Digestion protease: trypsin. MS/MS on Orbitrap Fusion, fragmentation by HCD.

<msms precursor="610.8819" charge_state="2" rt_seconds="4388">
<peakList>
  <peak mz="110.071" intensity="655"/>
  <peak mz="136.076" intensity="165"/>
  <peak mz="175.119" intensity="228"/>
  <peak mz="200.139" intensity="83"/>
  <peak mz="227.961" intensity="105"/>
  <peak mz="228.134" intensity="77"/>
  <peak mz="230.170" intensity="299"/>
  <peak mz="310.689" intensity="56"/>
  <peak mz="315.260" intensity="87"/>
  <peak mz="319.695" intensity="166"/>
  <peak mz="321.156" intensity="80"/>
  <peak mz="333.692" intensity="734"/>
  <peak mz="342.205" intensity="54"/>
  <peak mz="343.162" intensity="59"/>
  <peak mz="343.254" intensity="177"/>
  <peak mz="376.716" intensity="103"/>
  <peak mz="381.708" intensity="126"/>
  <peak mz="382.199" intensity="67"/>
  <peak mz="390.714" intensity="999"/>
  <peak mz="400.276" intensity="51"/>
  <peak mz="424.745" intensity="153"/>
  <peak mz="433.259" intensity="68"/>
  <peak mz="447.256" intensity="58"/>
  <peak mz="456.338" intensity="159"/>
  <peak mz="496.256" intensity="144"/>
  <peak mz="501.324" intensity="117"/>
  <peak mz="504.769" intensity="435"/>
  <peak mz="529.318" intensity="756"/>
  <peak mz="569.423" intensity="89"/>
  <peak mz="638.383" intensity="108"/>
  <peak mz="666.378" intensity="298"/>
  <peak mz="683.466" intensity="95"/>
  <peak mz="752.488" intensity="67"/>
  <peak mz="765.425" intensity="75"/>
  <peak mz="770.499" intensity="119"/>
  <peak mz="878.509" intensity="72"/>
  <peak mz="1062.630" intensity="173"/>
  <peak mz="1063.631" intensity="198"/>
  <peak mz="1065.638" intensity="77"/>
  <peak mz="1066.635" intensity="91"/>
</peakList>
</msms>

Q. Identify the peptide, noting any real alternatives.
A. [TMT6plex]-LIINSLYR
Conf.: almost certain, 99%

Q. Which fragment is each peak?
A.
y(1)	175.119
y(6)	765.425
y(7)	878.509
b(1)	343.254
b(2)	456.338
b(3)	569.423
b(4)	683.466
b(5)	770.499
y(2)-NH3	321.156
y(3)-H2O	433.259
b(5)-H2O	752.488
a(1)	315.260
immonium Y	136.076
intact tag	230.170